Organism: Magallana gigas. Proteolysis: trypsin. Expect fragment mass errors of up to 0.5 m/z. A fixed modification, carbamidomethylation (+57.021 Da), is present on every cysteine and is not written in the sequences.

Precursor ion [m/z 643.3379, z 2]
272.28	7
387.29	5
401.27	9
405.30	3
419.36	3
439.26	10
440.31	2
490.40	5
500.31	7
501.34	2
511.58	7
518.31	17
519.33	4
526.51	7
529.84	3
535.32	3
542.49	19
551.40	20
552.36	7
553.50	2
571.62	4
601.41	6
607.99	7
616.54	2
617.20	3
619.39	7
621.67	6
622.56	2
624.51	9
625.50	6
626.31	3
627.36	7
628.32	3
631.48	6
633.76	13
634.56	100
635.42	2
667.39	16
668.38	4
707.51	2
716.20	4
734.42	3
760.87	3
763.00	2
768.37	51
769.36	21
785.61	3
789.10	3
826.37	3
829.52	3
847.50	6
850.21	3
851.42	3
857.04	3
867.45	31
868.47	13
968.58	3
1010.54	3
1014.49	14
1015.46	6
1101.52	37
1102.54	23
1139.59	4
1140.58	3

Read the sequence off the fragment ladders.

From precursor m/z 643.3379 and charge 2+, the neutral mass comes to 1284.661 Da.

y ladder from the C-terminus, baseline water + proton = 19.018:
y(n) 439.26: +420.24 = a stretch of undetermined residues
y(n) 552.36: +113.10 = L/I
y(n) 667.39: +115.03 = D
y(n) 768.37: +100.98 = T
y(n) 867.45: +99.08 = V
y(n) 1014.49: +147.04 = F
y(n) 1101.52: +87.03 = S
Subtract the last y ion from the whole peptide (MH+): 184.15 = tentatively A + L/I, or P + S, order unknown

Reading the b ions from the N-terminus, with a proton (1.007) as the start:
b(n) 272.28: +271.27 = tentatively D + R, order unknown
b(n) 419.36: +147.08 = F
b(n) 518.31: +98.95 = V
b(n) 619.39: +101.08 = T
b(n) 734.42: +115.03 = D
b(n) 847.50: +113.08 = L/I
b(n) 1010.54: +163.04 = Y
b(n) 1139.59: +129.05 = E
Delta mass, final b ion to full peptide (MH+ minus water): 128.07 = K/Q

Putting the steps together: <184.15>SFVTDLYE(K/Q). This is not a full sequence. Each L may be isoleucine.

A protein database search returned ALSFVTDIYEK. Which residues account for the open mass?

Gap 184.15 -> AL (184.121)
Whole peptide: calculated 1284.660 Da, measured 1284.661.

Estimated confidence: high
Peak labels: 272.28 b3 | 401.27 b4-18 | 419.36 b4 | 439.26 y3 | 440.31 y3 isotope | 500.31 b5-18 | 501.34 b5-18 isotope | 518.31 b5 | 519.33 b5 isotope | 535.32 y4-17 | 542.49 y9-18^2 | 551.40 y9^2 | 552.36 y4 | 553.50 y4 isotope | 601.41 b6-18 | 619.39 b6 | 634.56 parent-18^2 | 667.39 y5 | 668.38 y5 isotope | 734.42 b7 | 768.37 y6 | 769.36 y6 isotope | 829.52 b8-18 | 847.50 b8 | 867.45 y7 | 868.47 y7 isotope | 1010.54 b9 | 1014.49 y8 | 1015.46 y8 isotope | 1101.52 y9 | 1102.54 y9 isotope | 1139.59 b10 | 1140.58 b10 isotope